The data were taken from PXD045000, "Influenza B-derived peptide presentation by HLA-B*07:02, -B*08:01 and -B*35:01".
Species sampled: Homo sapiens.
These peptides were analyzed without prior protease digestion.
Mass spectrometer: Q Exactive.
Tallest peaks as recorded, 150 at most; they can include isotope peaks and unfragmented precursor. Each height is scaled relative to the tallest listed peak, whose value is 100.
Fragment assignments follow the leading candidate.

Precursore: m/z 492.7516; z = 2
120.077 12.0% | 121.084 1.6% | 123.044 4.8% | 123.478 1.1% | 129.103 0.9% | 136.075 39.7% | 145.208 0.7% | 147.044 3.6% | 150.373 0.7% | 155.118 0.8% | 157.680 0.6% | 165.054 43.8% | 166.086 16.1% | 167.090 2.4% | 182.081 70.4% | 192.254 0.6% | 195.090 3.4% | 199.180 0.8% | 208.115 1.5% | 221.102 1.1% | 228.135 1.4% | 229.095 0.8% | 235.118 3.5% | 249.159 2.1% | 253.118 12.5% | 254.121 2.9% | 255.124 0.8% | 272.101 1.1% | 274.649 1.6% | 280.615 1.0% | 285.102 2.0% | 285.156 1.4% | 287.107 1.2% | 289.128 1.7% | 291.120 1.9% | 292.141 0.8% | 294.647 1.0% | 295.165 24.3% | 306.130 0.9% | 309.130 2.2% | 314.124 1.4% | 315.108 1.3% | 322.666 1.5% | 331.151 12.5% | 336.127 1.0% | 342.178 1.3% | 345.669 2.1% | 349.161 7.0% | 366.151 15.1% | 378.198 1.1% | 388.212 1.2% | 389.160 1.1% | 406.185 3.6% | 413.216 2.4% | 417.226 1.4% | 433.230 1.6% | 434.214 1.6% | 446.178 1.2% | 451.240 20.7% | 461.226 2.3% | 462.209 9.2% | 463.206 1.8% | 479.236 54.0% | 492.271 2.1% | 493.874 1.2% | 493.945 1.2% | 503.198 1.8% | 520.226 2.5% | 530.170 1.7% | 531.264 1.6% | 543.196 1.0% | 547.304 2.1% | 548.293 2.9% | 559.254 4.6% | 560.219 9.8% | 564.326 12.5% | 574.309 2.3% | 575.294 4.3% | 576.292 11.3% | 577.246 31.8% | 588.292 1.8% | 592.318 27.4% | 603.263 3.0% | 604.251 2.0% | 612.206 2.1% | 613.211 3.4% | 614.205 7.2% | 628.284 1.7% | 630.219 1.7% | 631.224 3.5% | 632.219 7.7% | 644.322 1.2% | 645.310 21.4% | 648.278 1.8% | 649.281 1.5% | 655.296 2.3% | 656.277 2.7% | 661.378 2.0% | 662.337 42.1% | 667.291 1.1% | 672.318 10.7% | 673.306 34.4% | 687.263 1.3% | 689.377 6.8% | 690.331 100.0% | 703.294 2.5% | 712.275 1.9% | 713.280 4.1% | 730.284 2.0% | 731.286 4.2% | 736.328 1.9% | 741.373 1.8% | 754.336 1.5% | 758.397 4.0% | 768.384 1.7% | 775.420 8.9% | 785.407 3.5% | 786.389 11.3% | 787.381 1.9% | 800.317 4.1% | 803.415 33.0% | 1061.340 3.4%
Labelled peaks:
ion	m/z
y1 +Y	182.081
y2 +L	295.165
b3 +NPH	349.161
b4 +G	406.185
b5 +N	520.226
b6 +G	577.246
b6^2+	289.128
b7 +L	690.331
b7^2+	345.669
b8 +L	803.415
b3-H2O	331.151
b4-NH3	389.160
b5-NH3	503.198
b6-NH3	560.219
b6-NH3^2+	280.615
b7-H2O	672.318
b7-NH3	673.306
b8-H2O	785.407
b8-NH3	786.389
a7	662.337
a8	775.420
GNG internal	229.095
PH internal	235.118
NGL internal	285.156
PHG internal	292.141
HGN internal	309.130
GNGL internal	342.178
HGNG internal	366.151
PHGNG internal	463.206
PHGNGL internal	576.292
Y immonium	136.075
Sequence: NPHGNGLLY
How sure: confident
Elemental formula: C44H65N13O13
Precursor error: +6.3 ppm
Explained intensity: 55%
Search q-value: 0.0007
Protein: WD repeat domain phosphoinositide-interacting protein 3 (WDR45B, Q5MNZ6)
Location: 7-15
Species: Homo sapiens
Neutral mass: 983.489 Da